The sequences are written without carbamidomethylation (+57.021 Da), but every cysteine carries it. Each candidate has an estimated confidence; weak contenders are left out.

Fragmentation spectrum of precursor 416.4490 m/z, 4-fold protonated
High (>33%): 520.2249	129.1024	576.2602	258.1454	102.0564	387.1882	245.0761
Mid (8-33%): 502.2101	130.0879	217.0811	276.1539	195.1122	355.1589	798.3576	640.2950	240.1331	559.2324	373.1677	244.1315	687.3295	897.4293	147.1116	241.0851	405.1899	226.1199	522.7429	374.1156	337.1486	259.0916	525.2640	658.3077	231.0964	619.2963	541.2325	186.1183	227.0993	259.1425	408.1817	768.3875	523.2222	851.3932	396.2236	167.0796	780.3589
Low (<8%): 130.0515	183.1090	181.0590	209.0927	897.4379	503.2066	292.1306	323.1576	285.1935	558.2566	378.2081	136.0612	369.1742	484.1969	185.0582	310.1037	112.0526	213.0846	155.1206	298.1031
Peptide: KDEEGKVEEVDEEK
Confidence: 0.99
PTMs: none; Molecular formula: C68H111N17O31; Calculated mass: 1661.7632 Da; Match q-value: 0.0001; Order taken from the database: K1-D2, V7-E9
Peak assignments: y(1)-H2O (129.1024), y(1)-NH3 (130.0879), y(1) (147.1116), internal DE-CO (217.0811), b(2)-H2O (226.1199), b(2)-NH3 (227.0993), internal EE-CO (231.0964), b(2) (244.1315), internal DE (245.0761), y(2)-H2O (258.1454), internal EE (259.0916), y(2) (276.1539), b(3)-H2O (355.1589), b(3) (373.1677), internal DEE (374.1156), y(3)-H2O (387.1882), y(3) (405.1899), b(4)-H2O (484.1969), b(4) (502.2101), y(4)-NH3 (503.2066), y(4) (520.2249), b(9) 2+ (522.7429), b(5)-H2O (541.2325), b(5) (559.2324), y(5) (619.2963), b(6) (687.3295), b(7)-H2O (768.3875), b(8)-H2O (897.4293)

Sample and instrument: Species sampled: Arabidopsis thaliana. Digestion enzyme: trypsin. Recorded on TripleTOF 5600.